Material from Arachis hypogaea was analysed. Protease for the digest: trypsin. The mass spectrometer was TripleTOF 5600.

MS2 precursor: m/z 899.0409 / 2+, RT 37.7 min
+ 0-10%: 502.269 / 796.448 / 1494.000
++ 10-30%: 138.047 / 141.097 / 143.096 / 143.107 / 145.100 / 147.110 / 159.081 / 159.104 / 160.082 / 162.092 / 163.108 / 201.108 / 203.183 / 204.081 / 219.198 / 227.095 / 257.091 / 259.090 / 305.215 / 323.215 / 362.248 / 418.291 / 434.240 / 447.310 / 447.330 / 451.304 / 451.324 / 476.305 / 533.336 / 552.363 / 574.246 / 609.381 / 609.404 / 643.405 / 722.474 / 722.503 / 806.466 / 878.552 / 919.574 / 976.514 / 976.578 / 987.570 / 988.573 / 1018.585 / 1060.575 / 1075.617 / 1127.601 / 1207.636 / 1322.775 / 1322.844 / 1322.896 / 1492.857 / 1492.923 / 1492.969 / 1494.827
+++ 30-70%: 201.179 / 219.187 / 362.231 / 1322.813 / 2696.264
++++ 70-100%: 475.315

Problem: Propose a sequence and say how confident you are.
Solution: [iTRAQ8plex]-GIPAYLGVLGTK[iTRAQ8plex]
Estimated probability: 0.99

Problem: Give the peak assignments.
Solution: 362.23 [b1]; 447.33 [a2]; 451.32 [y1]; 475.32 [b2]; 552.36 [y2]; 609.38 [y3]; 643.41 [b4]; 722.47 [y4]; 806.47 [b5]; 878.55 [y6]; 976.58 [b7]; 1322.81 [y10]

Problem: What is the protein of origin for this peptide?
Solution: Methyltransferase (Ahy_B02g058662, A0A445AF18), residues 334 to 345 (other genes whose proteins hold it: 4).

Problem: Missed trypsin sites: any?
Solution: No, none.

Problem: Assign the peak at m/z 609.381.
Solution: m/z: 609.381 | Ion: y3 | Description: the last 3 residues (GTK), charge 1+